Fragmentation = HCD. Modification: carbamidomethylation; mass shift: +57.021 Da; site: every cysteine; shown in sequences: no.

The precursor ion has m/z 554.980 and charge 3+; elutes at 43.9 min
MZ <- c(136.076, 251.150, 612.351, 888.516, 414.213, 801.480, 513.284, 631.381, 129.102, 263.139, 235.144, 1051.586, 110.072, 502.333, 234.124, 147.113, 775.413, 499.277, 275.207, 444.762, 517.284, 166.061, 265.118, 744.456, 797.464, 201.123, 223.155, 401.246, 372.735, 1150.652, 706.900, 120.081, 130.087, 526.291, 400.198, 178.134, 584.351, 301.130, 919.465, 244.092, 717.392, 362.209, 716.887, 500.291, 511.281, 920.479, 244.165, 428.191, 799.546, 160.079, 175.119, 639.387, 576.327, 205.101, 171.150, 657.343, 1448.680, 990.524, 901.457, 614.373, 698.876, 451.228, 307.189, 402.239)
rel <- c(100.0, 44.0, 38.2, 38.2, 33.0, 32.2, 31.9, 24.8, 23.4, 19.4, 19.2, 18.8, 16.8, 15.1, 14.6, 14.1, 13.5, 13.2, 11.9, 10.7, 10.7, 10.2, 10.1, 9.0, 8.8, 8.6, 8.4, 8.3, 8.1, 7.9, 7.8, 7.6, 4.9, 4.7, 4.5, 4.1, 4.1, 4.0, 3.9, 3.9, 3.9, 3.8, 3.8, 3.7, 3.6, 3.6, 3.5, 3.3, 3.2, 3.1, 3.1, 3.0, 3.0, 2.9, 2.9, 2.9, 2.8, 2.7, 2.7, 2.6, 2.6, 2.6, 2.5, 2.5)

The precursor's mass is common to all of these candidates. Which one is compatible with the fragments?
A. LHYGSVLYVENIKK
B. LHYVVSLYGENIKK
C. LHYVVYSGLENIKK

Choice C, LHYVVYSGLENIKK. How many b and y ions match? 9 for A, 13 for B and 20 for C.

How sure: secure
What each peak is:
110.072: Imm-H
129.102: y1-H2O
130.087: y1-NH3
136.076: Imm-Y
147.113: y1
223.155: a2
235.144: internal-YV-CO
244.092: internal-EN
251.150: b2
263.139: internal-YV
275.207: y2
301.130: internal-HY
307.189: y5-H2O^2
362.209: internal-YVV
372.735: y6^2
400.198: internal-HYV
401.246: y7^2
414.213: b3
444.762: y8^2
451.228: b8-H2O^2
502.333: y4
513.284: b4
517.284: y9-H2O^2
526.291: y9^2
612.351: b5
631.381: y5
706.900: y12^2
744.456: y6
775.413: b6
801.480: y7
888.516: y8
901.457: b8-H2O
919.465: b8
1051.586: y9
1150.652: y10